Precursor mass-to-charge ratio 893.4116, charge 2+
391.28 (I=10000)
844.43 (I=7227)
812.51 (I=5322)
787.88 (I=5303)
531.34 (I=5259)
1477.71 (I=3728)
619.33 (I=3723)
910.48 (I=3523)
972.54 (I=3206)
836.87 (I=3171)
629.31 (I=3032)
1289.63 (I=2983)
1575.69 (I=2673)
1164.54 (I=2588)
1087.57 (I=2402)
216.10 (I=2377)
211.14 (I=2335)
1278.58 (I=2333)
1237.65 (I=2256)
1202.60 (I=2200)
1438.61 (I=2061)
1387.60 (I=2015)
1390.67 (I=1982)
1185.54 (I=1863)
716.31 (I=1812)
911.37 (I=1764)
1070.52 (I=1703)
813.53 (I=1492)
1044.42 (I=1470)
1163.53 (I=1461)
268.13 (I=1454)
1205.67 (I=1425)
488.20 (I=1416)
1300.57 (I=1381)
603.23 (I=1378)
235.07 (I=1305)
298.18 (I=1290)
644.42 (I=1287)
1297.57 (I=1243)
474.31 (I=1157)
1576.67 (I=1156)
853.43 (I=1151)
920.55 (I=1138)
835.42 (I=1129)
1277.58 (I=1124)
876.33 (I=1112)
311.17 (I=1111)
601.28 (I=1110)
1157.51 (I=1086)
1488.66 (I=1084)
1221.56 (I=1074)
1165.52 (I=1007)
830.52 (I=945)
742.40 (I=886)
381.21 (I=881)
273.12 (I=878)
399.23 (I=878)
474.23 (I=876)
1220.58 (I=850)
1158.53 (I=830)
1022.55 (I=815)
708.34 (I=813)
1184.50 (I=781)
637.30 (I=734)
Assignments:
mz,ion
391.28,y3
844.43,p-H3PO4++
812.51,y8-H3PO4
787.88,y15-H3PO4++
531.34,y5-H3PO4
1477.71,y14-H3PO4
910.48,y8
972.54,y9-H3PO4
836.87,y15++
629.31,y5
1289.63,y12-H3PO4
1575.69,y14
1087.57,y10-H3PO4
211.14,b2
1202.60,y11-H3PO4
1387.60,y12
1390.67,y13-H3PO4
1185.54,y10
716.31,b7
1070.52,y9
1044.42,b10
488.20,int PSTSD
1300.57,y11
603.23,int PSTSDD
298.18,b3
644.42,y6-H3PO4
1297.57,b13-H3PO4
474.31,y4-H3PO4
876.33,b8
601.28,b6
1157.51,b11
1488.66,y13
742.40,y6
381.21,b4-H2O
399.23,b4
Match: LPSTSDDC[+57.0215]PAIGT[+79.9663]PLR[+6.0201]
Est. probability: 99%
Molecular formula: C65[13C]6H119N20O29PS | Mass error: -1.4 ppm | Matched intensity: 69% | Bonds covered: 11 of 15 | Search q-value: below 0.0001 | Species: Homo sapiens | Neutral mass: 1784.809 Da | Order not fixed by the main ion series: P9-A10, G12-T13, P14-R16

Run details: The sample was prepared from Homo sapiens. The sample: strain: Jurkat (CD22BBz CAR clone) co-incubated with NALM6; material: cells; time: 15 min co-incubation; extract: phosphopeptides (TiO2 and Fe-NTA enrichment); fraction: high pH fraction 5. Protease for the digest: trypsin. Acquisition details: instrument Q Exactive HF-X, fragmentation HCD.